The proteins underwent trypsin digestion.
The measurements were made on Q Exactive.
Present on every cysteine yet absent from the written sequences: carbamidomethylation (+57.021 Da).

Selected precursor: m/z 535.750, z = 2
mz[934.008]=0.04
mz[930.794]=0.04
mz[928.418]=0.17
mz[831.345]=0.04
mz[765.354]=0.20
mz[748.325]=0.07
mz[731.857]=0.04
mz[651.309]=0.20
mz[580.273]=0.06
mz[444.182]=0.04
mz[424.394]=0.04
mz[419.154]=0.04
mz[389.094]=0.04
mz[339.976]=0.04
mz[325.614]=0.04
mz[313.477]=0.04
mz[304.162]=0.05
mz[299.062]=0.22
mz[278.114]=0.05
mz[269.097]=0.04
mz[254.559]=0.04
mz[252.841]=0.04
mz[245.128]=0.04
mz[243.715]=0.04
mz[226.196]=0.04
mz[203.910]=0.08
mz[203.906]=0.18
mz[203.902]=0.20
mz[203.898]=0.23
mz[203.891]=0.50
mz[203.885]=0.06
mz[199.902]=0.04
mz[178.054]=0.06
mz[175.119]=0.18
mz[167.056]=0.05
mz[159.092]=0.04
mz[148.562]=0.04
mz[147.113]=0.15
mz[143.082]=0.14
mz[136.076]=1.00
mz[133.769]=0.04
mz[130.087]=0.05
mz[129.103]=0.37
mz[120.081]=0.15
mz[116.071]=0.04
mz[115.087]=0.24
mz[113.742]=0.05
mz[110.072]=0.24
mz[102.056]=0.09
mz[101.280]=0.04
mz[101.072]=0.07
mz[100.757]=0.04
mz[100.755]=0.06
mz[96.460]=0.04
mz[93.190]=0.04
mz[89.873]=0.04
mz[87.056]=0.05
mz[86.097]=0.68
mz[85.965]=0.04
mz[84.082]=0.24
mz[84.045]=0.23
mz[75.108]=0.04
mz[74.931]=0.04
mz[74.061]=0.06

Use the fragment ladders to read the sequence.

Neutral precursor mass: 1069.485 Da, from m/z 535.750 at charge 2+.

y series, read from the C-terminus, starting from water plus a proton (19.018):
y1 175.119: +156.101 = R
y2 304.162: +129.043 = E
y4 580.273: +276.111 = a gap, perhaps E + F
y5 651.309: +71.036 = A
y6 765.354: +114.045 = N
y7 928.418: +163.064 = Y
Mass difference, last y ion to MH+: 142.07 = maybe A + A

Reading, N- to C-terminus: [142.07 Da]YNA[276.111 Da]ER (unresolved stretches are given as masses).

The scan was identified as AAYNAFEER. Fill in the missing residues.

142.07: AA, 142.074 by calculation
276.111: FE, 276.111 by calculation
The whole peptide comes to 1069.483 Da, against 1069.485 measured.

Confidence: high, 99%
Peaks accounted for: 84.05 (immonium E-18), 87.06 (immonium N), 102.06 (immonium E), 115.09 (a2), 120.08 (immonium F), 136.08 (immonium Y), 143.08 (b2), 175.12 (y1), 304.16 (y2), 580.27 (y4), 651.31 (y5), 748.33 (y6-17), 765.35 (y6), 928.42 (y7)